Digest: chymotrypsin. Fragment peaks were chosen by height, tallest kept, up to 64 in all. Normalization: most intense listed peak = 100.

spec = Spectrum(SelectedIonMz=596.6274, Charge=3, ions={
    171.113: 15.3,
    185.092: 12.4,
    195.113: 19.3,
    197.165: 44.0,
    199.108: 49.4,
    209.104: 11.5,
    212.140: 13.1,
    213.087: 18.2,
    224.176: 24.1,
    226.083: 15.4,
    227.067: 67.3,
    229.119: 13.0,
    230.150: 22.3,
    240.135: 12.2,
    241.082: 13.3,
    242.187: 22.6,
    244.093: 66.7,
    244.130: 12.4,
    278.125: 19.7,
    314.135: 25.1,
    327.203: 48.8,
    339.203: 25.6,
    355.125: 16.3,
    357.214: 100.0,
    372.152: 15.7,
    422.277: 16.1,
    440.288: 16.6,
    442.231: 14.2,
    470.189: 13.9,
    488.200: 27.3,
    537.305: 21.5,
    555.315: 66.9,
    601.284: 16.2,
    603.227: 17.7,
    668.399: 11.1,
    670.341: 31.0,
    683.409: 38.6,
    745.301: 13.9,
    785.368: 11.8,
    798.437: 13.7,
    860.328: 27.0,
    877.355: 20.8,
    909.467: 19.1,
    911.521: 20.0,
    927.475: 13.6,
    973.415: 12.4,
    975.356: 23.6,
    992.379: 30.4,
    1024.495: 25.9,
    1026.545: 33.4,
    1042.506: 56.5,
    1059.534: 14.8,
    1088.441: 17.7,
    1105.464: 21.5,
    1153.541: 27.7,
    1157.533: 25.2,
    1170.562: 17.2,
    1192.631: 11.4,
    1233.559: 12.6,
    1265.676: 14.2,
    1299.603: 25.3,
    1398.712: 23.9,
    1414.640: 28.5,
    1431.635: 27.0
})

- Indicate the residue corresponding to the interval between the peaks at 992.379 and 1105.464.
  It works out to 113.085, which fits leucine or isoleucine (L/I) (residue mass 113.084).

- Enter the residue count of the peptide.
  Its length is 15 residues.

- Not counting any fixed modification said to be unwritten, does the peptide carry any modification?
  No, none.

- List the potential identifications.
  KLDPTKLDDKEDQEN - near certain

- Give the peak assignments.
  - internal PT-CO, 171.113
- internal DP-CO, 185.092
- internal PT, 199.108
- internal TK-H2O, 212.140
- internal DP, 213.087
- b2-H2O, 224.176
- internal LD, 229.119
- internal TK, 230.150
- b2, 242.187
- y2-H2O, 244.093
- internal DK, 244.130
- internal DPT, 314.135
- internal PTK, 327.203
- b3-H2O, 339.203
- b3, 357.214
- y3-H2O, 372.152
- internal PTKL, 440.288
- internal DPTK, 442.231
- internal DDKE, 488.200
- b5-H2O, 537.305
- b5, 555.315
- internal PTKLDD, 670.341
- b6, 683.409
- y6-NH3, 745.301
- y7-NH3, 860.328
- y7, 877.355
- b8, 911.521
- y8-NH3, 975.356
- y8, 992.379
- b9, 1026.545
- y9-NH3, 1088.441
- y9, 1105.464
- y10, 1233.559
- b11-H2O, 1265.676
- b12, 1398.712
- y12-NH3, 1414.640